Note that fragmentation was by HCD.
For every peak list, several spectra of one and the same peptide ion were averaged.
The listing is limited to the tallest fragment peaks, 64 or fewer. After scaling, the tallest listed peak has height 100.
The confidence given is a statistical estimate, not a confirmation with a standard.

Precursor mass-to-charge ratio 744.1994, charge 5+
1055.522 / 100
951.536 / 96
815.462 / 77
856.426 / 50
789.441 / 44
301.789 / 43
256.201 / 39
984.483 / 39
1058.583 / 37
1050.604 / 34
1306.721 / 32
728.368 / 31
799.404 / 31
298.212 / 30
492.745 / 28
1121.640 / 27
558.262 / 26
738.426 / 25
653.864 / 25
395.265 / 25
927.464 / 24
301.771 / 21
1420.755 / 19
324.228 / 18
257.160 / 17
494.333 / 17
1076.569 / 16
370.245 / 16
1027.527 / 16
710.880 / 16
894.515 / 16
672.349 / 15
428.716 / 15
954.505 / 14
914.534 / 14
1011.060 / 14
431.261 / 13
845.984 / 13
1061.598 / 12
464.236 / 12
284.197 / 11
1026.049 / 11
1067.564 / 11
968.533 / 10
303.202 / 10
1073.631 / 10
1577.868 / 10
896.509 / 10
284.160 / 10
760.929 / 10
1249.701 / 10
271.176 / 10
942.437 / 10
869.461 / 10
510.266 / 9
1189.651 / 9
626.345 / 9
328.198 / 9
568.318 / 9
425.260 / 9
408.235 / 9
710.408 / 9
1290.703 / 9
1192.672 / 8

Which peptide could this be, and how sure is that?
1) DRNTAIGAGAGALGGAVLTDGSTLGTLGGAAVGGVIGHQVGK - firm

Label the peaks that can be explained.
303.20 y3 | 431.26 y4 | 568.32 y5 | 738.43 y7 | 894.52 y9 | 951.54 y10 | 1050.60 y11 | 1121.64 y12 | 1192.67 y13 | 1249.70 y14 | 1306.72 y15 | 653.86 y15^2 | 710.41 y16^2 | 760.93 y17^2 | 1577.87 y18 | 789.44 y18^2 | 845.98 y19^2 | 896.51 y20^2 | 968.53 y22^2 | 1026.05 y23^2 | 1076.57 y24^2 | 558.26 b5 | 728.37 b7 | 799.40 b8 | 856.43 b9 | 428.72 b9^2 | 927.46 b10 | 464.24 b10^2 | 984.48 b11 | 492.75 b11^2 | 1055.52 b12 | 1067.56 y24-18^2 | 1027.53 a12 | 284.20 AVL internal

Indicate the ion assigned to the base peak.
The ion b12 gives the peak at m/z 1055.522; it corresponds to the first 12 residues (DRNTAIGAGAGA), charge 1+.

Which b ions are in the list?
b5, b7, b8, b9, b10, b11 and b12.

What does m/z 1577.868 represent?
The signal at m/z 1577.868 corresponds to y18, namely the last 18 residues (GTLGGAAVGGVIGHQVGK), charge 1+.

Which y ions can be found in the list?
y3, y4, y5, y7, y9, y10, y11, y12, y13, y14, y15, y16, y17, y18, y19, y20, y22, y23 and y24.